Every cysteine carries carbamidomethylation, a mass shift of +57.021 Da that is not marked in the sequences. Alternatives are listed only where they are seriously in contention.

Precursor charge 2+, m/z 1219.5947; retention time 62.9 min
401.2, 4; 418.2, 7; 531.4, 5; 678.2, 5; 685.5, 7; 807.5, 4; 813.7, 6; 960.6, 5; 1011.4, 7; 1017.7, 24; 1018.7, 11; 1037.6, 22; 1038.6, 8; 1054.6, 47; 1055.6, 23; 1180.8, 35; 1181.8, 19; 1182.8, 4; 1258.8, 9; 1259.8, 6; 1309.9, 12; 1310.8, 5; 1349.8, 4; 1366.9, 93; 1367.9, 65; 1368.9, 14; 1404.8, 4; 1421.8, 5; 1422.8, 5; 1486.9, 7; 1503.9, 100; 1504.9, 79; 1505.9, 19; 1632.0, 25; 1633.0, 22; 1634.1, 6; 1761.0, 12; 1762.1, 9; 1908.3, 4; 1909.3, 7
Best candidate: NCE(me)LFEKHGEYGFQNALIVR
Match confidence: 85%
Alternatives: something unlisted, probability 15%
Chemical formula: C109H164N30O32S; Matched intensity: 86%; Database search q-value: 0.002; Observed mass: 2437.175 Da; Residues the ladder does not order: N1-E3, N15-R20
Fragment assignments:
b3-NH3: 401.2
b3: 418.2
b4: 531.4
y6: 685.5
b6: 807.5
y7: 813.7
y8: 960.6
y17++: 1011.4
y9: 1017.7
y9 iso1: 1018.7
b8-H2O: 1054.6
y10: 1180.8
y10 iso1: 1181.8
b10: 1258.8
b10 iso1: 1259.8
y11: 1309.9
y11 iso1: 1310.8
y12-NH3: 1349.8
y12: 1366.9
y12 iso1: 1367.9
b11-NH3: 1404.8
b11: 1421.8
b11 iso1: 1422.8
y13-NH3: 1486.9
y13: 1503.9
y13 iso1: 1504.9
y14: 1632.0
y14 iso1: 1633.0
y15: 1761.0
y15 iso1: 1762.1
y16: 1908.3

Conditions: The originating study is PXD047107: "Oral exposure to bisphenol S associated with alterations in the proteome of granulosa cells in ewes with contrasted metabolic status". Source species: Ovis aries. Conditions of this sample: strain: Ile-de-France; material: granulosa cells from preovulatory follicles; fraction: gel band 2. Digestion protease: trypsin. The spectra were recorded on LTQ Orbitrap Velos. Fragment m/z values are accurate only to about 0.5.